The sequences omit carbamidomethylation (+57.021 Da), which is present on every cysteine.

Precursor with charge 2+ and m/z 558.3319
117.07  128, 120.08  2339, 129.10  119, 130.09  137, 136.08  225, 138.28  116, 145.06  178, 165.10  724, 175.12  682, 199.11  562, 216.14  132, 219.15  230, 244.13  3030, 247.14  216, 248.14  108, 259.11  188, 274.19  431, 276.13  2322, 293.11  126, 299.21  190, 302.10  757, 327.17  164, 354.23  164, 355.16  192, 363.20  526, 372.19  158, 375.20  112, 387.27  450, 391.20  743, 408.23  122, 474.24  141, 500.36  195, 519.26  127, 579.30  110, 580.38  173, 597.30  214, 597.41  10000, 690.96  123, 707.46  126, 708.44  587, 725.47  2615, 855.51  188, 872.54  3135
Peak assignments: 117.07 is a2, 120.08 is imm F, 145.06 is b2, 175.12 is y1, 216.14 is a3, 219.15 is int(VF-CO), 244.13 is b3, 247.14 is int(VF), 248.14 is int(FQ-CO), 274.19 is y2, 276.13 is int(FQ), 299.21 is y5++, 363.20 is a4, 375.20 is int(VFQ), 387.27 is y3, 391.20 is b4, 500.36 is y4, 519.26 is b5, 580.38 is y5-NH3, 597.41 is y5, 708.44 is y6-NH3, 725.47 is y6, 855.51 is y7-NH3, 872.54 is y7
Top hit: SGVFQPIIVR
How sure: near certain
Calculated mass: 1114.6499 Da
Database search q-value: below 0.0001
Residues the ladder does not order: S1-G2

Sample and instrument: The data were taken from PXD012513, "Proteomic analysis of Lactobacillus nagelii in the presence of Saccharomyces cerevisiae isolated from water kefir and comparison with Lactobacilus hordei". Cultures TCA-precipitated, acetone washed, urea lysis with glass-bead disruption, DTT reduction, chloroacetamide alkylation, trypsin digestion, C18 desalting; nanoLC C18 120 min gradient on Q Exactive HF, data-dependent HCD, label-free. Experimental condition: organism: Liquorilactobacillus hordei; strain: TMW 1.1822; material: whole culture cells; treatment: none (single culture); time: 10 hour; medium: water kefir medium. The sample was digested using trypsin. The instrument in this experiment was Q Exactive HF; ions were fragmented by HCD.